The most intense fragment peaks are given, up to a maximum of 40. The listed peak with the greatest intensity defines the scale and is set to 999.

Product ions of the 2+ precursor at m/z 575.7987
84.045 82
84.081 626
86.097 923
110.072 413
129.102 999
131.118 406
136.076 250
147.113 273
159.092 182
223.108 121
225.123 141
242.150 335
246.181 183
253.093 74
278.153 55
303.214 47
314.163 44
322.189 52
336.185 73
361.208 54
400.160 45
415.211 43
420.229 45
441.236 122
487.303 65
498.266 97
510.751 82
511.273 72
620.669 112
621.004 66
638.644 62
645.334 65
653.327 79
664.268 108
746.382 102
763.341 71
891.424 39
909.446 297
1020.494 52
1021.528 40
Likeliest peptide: LQYTFHDVK (confidence 99%)
Modifications: none | Formula: C54H79N13O15 | Theoretical neutral mass: 1149.5819 Da | Mass error: +0.9 ppm | Matched intensity: 73% | Bond coverage: 7 of 8 | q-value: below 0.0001 | Measured neutral mass: 1149.583 Da
Fragment ions:
147.113 → y1+
246.181 → y2+
361.208 → y3+
498.266 → y4+
645.334 → y5+
746.382 → y6+
909.446 → y7+
242.150 → b2+
653.327 → b5+
129.102 → y1-H2O+
314.163 → y5-H2O++
225.123 → b2-NH3+
253.093 → int. HD
400.160 → int. FHD
84.045 → immonium Q-NH3
84.081 → immonium K-NH3
86.097 → immonium L/I
110.072 → immonium H
136.076 → immonium Y

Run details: The sample derives from Mus musculus. Sample details: material: nuclear extract; extract: GFP-trap immunoprecipitate. Protein cleavage by trypsin. Fragmentation was carried out by HCD, with Q Exactive HF-X as the instrument.